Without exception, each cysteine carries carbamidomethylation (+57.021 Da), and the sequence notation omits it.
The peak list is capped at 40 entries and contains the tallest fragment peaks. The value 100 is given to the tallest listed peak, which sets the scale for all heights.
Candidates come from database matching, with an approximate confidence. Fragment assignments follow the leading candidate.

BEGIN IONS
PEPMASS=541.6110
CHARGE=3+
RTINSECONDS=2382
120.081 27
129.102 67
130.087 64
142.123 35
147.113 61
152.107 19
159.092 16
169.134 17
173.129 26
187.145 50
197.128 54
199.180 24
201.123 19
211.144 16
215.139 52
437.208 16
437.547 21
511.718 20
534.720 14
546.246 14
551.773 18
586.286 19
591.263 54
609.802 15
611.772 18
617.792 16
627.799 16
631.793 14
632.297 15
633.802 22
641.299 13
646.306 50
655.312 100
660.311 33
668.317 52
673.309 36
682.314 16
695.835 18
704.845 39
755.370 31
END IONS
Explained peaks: 147.113 -> y1+; 655.312 -> y11++; 437.208 -> y11+++; 704.845 -> y12++; 755.370 -> y13++; 215.139 -> b2+; 129.102 -> y1-H2O+; 130.087 -> y1-NH3+; 646.306 -> y11-H2O++; 695.835 -> y12-H2O++; 197.128 -> b2-H2O+; 187.145 -> a2+; 173.129 -> internal TV-CO; 201.123 -> internal TV; 211.144 -> internal PI; 437.547 -> y11+++ iso1
Match: LTVPILPNSECTLK and a potassium ion in place of a proton (+37.956 Da), position not fixed by the fragments 40%

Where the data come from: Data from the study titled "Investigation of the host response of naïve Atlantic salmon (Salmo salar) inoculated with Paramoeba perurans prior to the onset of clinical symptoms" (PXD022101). Taxon: Salmo salar. Conditions of this sample: material: blood serum. The protein sample was treated with trypsin for digestion. Instrument: Q Exactive; fragmentation: HCD.